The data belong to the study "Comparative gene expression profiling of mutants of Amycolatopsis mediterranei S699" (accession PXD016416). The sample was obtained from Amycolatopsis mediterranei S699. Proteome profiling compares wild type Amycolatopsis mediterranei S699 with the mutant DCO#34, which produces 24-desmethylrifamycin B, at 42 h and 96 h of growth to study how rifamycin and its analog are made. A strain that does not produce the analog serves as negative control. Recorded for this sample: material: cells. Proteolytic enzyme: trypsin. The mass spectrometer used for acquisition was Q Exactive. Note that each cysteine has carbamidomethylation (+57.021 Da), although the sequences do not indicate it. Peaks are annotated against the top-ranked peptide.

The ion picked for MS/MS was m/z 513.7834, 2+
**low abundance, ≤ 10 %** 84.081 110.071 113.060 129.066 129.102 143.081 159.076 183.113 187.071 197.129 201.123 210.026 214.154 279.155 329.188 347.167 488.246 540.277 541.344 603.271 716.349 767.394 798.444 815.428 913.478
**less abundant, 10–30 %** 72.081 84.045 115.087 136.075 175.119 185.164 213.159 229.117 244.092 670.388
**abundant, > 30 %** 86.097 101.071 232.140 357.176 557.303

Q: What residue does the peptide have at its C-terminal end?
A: Arginine, written R.

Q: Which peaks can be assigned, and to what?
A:
y(1) +R	175.119
y(2) +G	232.140
y(3) +D	347.167
y(5) +PL	557.303
y(5)²⁺	279.155
y(6) +L	670.388
y(7) +Q	798.444
y(8) +D	913.478
b(2) +LD	229.117
b(3) +Q	357.176
y(5)-NH3	540.277
a(2)	201.123
int DQ	244.092
immonium Q-NH3	84.045
immonium L/I	86.097
immonium Q	101.071

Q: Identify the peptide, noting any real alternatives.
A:
- LDQLPLDGR (prob. 0.99)